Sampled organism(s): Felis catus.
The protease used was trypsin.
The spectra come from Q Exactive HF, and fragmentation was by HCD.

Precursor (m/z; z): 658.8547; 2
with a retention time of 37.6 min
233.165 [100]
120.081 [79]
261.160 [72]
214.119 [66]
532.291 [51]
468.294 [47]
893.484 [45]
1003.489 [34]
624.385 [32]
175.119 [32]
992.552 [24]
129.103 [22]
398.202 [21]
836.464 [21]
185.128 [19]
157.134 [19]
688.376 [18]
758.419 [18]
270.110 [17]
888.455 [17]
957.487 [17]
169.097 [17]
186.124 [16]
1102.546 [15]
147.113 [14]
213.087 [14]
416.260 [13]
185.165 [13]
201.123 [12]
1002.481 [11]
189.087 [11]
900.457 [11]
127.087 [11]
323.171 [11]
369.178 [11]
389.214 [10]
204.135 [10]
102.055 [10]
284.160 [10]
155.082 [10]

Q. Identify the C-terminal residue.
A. The residue is arginine (R).

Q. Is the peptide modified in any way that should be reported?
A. Reportable modification: yes; oxidation on M11.

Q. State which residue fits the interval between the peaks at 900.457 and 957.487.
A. The observed gap, 57.030, agrees with the residue mass of glycine (G), 57.021.

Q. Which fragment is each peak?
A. 120.081 [imm(F)] | 175.119 [y1] | 233.165 [a2] | 261.160 [b2] | 270.110 [int GPD] | 369.178 [int VGPD] | 468.294 [y4-CH4SO] | 532.291 [y4] | 624.385 [y6-CH4SO] | 688.376 [y6] | 836.464 [y8-CH4SO] | 893.484 [y9-CH4SO] | 900.457 [y8] | 957.487 [y9] | 992.552 [y10-CH4SO]

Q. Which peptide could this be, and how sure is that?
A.
#1 FLVGPDGVPLM(+15.99)R, 0.99

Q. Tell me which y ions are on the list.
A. y1, y4, y6, y8 and y9.

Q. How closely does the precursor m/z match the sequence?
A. The computed m/z is 658.8552; the error is therefore -0.8 ppm.

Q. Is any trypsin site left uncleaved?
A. No.

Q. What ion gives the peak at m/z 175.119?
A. At m/z 175.119 the ion is y1, which denotes the last residue (R), charge 1+.